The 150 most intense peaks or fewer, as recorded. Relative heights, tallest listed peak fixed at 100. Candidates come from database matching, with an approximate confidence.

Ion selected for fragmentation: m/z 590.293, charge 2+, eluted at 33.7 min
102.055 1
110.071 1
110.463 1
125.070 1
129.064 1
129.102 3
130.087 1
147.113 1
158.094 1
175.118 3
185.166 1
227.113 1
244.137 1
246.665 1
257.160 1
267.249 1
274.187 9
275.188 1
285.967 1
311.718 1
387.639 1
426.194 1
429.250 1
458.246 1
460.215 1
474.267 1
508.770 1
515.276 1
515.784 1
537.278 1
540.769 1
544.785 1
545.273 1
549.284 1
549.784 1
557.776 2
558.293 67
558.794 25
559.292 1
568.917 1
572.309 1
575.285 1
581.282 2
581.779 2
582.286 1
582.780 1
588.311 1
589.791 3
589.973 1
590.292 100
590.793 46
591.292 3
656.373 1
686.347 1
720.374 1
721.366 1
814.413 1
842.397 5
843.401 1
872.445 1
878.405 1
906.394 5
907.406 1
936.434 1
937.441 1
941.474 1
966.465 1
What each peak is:
| m/z | ion |
|---|---|
| 102.055 | E immonium |
| 158.094 | y1-NH3 |
| 175.118 | y1 |
| 227.113 | b2-NH3 |
| 244.137 | b2 |
| 257.160 | y2-NH3 |
| 274.187 | y2 |
| 275.188 | y2 isotope |
| 460.215 | b4 |
| 474.267 | y4 |
| 558.293 | precursor-CH4SO++ |
| 558.794 | precursor-CH4SO++ isotope |
| 559.292 | precursor-CH4SO++ 2nd isotope |
| 581.282 | precursor-H2O++ |
| 581.779 | precursor-NH3++ |
| 582.286 | precursor-NH3++ isotope |
| 590.292 | precursor++ |
| 590.793 | precursor++ isotope |
| 591.292 | precursor++ 2nd isotope |
| 656.373 | y6-CH4SO |
| 720.374 | y6 |
| 842.397 | b8-CH4SO |
| 843.401 | b8-CH4SO isotope |
| 872.445 | y8-CH4SO |
| 878.405 | a8 |
| 906.394 | b8 |
| 907.406 | b8 isotope |
| 936.434 | y8 |
| 937.441 | y8 isotope |
Leading candidate: SRSEM(+15.99)VAEVR, fairly high
Calculated monoisotopic mass: 1178.5714 Da

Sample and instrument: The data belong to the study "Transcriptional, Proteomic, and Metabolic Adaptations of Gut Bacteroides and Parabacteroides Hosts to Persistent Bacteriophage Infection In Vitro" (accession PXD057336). The proteins underwent trypsin digestion. Run on Orbitrap Exploris 480, fragmented with HCD.